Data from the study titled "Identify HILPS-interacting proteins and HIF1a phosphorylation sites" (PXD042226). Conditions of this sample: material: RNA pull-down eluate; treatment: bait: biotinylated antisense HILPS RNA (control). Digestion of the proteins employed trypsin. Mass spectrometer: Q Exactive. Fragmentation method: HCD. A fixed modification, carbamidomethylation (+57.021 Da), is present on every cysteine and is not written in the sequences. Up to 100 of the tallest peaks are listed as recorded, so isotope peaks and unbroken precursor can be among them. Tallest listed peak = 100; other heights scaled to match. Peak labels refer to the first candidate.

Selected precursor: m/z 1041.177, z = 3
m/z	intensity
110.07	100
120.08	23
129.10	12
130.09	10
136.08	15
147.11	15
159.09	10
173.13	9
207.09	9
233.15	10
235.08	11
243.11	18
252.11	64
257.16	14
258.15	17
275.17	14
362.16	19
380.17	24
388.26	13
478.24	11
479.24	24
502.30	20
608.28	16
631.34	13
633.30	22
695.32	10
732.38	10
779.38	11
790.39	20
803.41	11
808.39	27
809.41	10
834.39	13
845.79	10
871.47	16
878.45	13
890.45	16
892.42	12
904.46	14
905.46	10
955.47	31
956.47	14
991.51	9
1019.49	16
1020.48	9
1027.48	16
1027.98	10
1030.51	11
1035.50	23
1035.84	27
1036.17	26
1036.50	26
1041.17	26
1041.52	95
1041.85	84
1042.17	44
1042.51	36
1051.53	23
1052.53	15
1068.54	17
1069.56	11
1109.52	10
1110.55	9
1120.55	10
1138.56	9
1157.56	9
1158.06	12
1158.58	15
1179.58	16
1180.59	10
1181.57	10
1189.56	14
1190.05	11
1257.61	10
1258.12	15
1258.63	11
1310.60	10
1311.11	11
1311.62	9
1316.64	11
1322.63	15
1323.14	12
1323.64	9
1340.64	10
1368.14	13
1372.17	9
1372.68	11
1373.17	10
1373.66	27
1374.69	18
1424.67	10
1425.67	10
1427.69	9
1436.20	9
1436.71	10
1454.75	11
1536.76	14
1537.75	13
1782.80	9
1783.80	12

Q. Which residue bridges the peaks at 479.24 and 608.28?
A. Spacing 129.04 -> glutamate (E), residue mass 129.04.

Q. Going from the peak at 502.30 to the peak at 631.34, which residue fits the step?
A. Delta = 129.04; match: glutamate (E) (residue mass 129.04).

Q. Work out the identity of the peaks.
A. 110.07 imm H; 120.08 imm F; 129.10 y1-H2O; 130.09 y1-NH3; 136.08 imm Y; 147.11 y1; 235.08 b2-NH3; 243.11 internal NQ; 252.11 b2; 257.16 y2-H2O; 258.15 y2-NH3; 275.17 y2; 362.16 b3-H2O; 380.17 b3; 388.26 y3; 478.24 b8(2+); 479.24 b4; 502.30 y4; 608.28 b5; 631.34 y5; 695.32 b6; 790.39 b7-H2O; 808.39 b7; 834.39 y13(2+); 904.46 y7; 905.46 y7 isotope; 955.47 b8; 956.47 b8 isotope; 1027.48 y17(2+); 1027.98 y17(2+) isotope; 1035.50 precursor-NH3(3+); 1035.84 precursor-NH3(3+) isotope; 1036.17 precursor-NH3(3+) 2nd isotope; 1036.50 precursor-NH3(3+) 3rd isotope; 1041.17 precursor(3+); 1051.53 y8; 1052.53 y8 isotope; 1068.54 b9; 1109.52 b19(2+); 1138.56 b10-NH3; 1157.56 y19(2+); 1158.06 y19(2+) isotope; 1179.58 y9; 1180.59 y9 isotope; 1189.56 b20(2+); 1257.61 y21(2+); 1258.12 y21(2+) isotope; 1258.63 y21(2+) 2nd isotope; 1310.60 b22(2+); 1311.11 b22(2+) isotope; 1311.62 b22(2+) 2nd isotope; 1316.64 y10; 1373.66 y11; 1454.75 b13; 1536.76 y12; 1537.75 y12 isotope; 1782.80 y14; 1783.80 y14 isotope

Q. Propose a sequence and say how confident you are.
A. HNQVESIFLSAIDMYGHQFCIENLQK
Certainty: 99%

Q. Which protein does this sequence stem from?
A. Acetyl-CoA carboxylase 1 (ACACA, Q13085), residues 1097 to 1122.

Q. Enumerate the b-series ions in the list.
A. b2, b3, b4, b5, b6, b7, b8, b9, b13, b19, b20 and b22.

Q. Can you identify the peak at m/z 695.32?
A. Ion: b6. m/z: 695.32. Corresponds to the first 6 residues (HNQVES), charge 1+.